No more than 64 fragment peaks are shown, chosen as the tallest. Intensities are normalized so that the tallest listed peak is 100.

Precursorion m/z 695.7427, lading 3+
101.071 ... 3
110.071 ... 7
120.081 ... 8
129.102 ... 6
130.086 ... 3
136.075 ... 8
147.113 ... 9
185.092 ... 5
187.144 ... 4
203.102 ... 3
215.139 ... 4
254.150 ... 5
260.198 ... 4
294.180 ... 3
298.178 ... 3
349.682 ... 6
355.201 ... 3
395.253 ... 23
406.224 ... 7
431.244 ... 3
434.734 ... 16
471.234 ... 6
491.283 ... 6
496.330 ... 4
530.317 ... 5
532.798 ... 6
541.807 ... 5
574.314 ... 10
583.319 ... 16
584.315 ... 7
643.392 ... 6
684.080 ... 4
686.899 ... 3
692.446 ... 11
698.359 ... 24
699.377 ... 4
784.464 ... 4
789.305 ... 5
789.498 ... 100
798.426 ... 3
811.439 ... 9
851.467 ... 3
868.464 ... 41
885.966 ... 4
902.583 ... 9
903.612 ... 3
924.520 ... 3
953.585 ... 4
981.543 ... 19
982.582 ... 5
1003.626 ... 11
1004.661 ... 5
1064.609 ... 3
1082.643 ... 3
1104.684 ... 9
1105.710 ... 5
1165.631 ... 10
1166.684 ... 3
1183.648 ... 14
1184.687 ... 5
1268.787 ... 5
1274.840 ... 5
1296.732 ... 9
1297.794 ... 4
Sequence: (+42.01)-RSNAINIGLTTLPPVHVIK
Reliability: almost certain
Also possible: -
Mods: acetylation on the N-terminus | Formula: C94H161N27O26 | Error: -2.1 ppm | Intensity explained: 77% | Cleavages seen: 13 of 18 | Protein match: FH1/FH2 domain-containing protein 1 (FHOD1, Q9Y613) | Order not shown by the fragments: R1-A4, P14-V15, H16-V17
Peak annotations: 110.071 is Imm-H, 129.102 is y1-H2O, 130.086 is y1-NH3, 147.113 is y1, 185.092 is int(TT-H2O), 187.144 is int(LT-CO), 203.102 is int(TT), 215.139 is int(LT), 260.198 is y2, 294.180 is int(PPV), 349.682 is b6++, 395.253 is y7++, 406.224 is b7++, 431.244 is int(PPVH), 434.734 is b8++, 471.234 is b4, 491.283 is b9++, 496.330 is y4, 532.798 is b10-H2O++, 541.807 is b10++, 583.319 is b11-H2O++, 584.315 is b5, 643.392 is int(PPVHVI), 692.446 is y6, 698.359 is b6, 789.498 is y7, 811.439 is b7, 868.464 is b8, 902.583 is y8, 981.543 is b9, 1003.626 is y9, 1104.684 is y10, 1165.631 is b11-H2O, 1183.648 is b11, 1296.732 is b12

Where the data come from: Derived from Homo sapiens. Protease used: trypsin. Fragmentation: HCD.